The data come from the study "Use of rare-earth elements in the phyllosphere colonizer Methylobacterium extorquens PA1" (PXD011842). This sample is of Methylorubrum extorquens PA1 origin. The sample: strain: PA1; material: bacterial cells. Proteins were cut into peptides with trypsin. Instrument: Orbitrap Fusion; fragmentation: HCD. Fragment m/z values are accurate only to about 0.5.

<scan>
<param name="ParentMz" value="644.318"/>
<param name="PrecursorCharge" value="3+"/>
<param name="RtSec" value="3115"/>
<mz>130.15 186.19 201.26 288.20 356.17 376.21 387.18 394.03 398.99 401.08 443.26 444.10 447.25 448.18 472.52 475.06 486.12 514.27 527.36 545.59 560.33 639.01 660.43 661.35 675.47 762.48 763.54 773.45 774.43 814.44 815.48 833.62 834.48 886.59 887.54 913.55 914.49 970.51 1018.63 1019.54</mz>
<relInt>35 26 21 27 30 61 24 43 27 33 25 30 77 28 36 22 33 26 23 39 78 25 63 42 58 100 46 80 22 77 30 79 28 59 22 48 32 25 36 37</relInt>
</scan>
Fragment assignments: y4 at 376.21, y5 +A at 447.25, y6 +L at 560.33, y7 +D at 675.47, y8 +S at 762.48, y9 +A at 833.62, y11 +GQ at 1018.63, b4 at 514.27, b6 +NW at 814.44, b7 +V at 913.55, b8 +G at 970.51, b8++ at 486.12, b6-H2O++ at 398.99, a2 at 201.26, y5 isotope at 448.18, y8 isotope at 763.54, b6 isotope at 815.48, y9 isotope at 834.48, b7 isotope at 914.49
Possible peptides:
1) IDRENWVGQASDLAGSRG - very high
Elemental formula: C80H127N27O29 | Calculated mass: 1929.9293 Da | Matched intensity: 55% | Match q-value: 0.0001 | Source protein: NADH-quinone oxidoreductase subunit NuoE (nuoE, A0AAX3WI28) | Location: 395-412 | Species: Methylorubrum extorquens | Observed mass: 1929.932 Da | Residues whose order the peaks leave open: I1-E4, N5-W6, G15-G18